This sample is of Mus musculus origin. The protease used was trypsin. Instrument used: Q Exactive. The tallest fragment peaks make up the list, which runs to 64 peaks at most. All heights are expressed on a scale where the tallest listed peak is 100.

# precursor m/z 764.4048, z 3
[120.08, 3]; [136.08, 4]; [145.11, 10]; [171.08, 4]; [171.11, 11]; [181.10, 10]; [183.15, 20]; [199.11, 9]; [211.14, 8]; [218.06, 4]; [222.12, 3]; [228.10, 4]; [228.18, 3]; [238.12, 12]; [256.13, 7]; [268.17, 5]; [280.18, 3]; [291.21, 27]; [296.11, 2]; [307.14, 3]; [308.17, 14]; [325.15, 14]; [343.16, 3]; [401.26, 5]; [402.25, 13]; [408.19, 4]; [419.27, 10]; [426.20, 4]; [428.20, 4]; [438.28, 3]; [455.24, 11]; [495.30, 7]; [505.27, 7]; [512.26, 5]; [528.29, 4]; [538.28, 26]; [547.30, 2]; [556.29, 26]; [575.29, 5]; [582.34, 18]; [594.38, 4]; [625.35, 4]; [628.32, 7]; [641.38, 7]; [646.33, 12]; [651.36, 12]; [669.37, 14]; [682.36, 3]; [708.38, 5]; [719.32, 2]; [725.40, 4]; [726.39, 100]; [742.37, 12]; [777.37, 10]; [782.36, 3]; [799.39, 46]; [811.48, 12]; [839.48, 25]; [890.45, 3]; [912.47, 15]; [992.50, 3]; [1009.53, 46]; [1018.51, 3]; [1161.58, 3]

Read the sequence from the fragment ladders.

Precursor neutral mass is 2290.193 Da (m/z 764.4048, charge state 3+).

In the y series, reading runs from the C-terminus and begins at water plus a proton (19.018):
y1 291.21: +272.19 = K(+144.10)
y2 419.27: +128.06 = Q
y3 582.34: +163.07 = Y
y4 742.37: +160.03 = C(+57.02)
y5 799.39: +57.02 = G
y6 912.47: +113.08 = L/I
y7 1009.53: +97.06 = P
From the last y ion to the whole peptide (MH+): 1281.67 = unidentified residues

b ladder from the N-terminus, baseline proton = 1.007:
b1 308.17: +307.16 = Y with the terminal +144.10
b2 455.24: +147.07 = F
b3 556.29: +101.05 = T
b4 669.37: +113.08 = L/I
b5 726.39: +57.02 = G
b6 839.48: +113.09 = L/I

b 839.48 plus y 1009.53 differs from the neutral mass plus two protons by 443.20 = unidentified residues

Partial sequence: [+144.1021]-YFTLGL{443.20}PLGC[+57.0215]YQK[+144.1021]. L = Leu or Ile.

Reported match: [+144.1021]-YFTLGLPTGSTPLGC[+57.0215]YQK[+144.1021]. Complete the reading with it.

443.20: PTGST, 443.202 by calculation
Its calculated mass is 2290.191 Da, and the precursor gives 2290.193.

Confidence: confident, 99%
Fragment assignments:
| m/z | ion |
|---|---|
| 120.08 | imm F |
| 136.08 | imm Y |
| 145.11 | intact tag |
| 171.11 | LG internal |
| 181.10 | PT-H2O internal |
| 183.15 | LP-CO internal |
| 199.11 | PT internal |
| 211.14 | LP internal |
| 218.06 | GC[+57.0215] internal |
| 238.12 | PTG-H2O internal |
| 256.13 | PTG internal |
| 268.17 | GLP internal |
| 280.18 | a1 |
| 291.21 | y1 |
| 308.17 | b1 |
| 343.16 | PTGS internal |
| 401.26 | y2-H2O |
| 402.25 | y2-NH3 |
| 419.27 | y2 |
| 428.20 | PLGC[+57.0215] internal |
| 455.24 | b2 |
| 505.27 | y7^2+ |
| 528.29 | a3 |
| 538.28 | b3-H2O |
| 556.29 | b3 |
| 582.34 | y3 |
| 641.38 | a4 |
| 651.36 | b4-H2O |
| 669.37 | b4 |
| 708.38 | b5-H2O |
| 719.32 | PLGC[+57.0215]YQ internal |
| 726.39 | b5 |
| 742.37 | y4 |
| 782.36 | y5-NH3 |
| 799.39 | y5 |
| 811.48 | a6 |
| 839.48 | b6 |
| 912.47 | y6 |
| 1009.53 | y7 |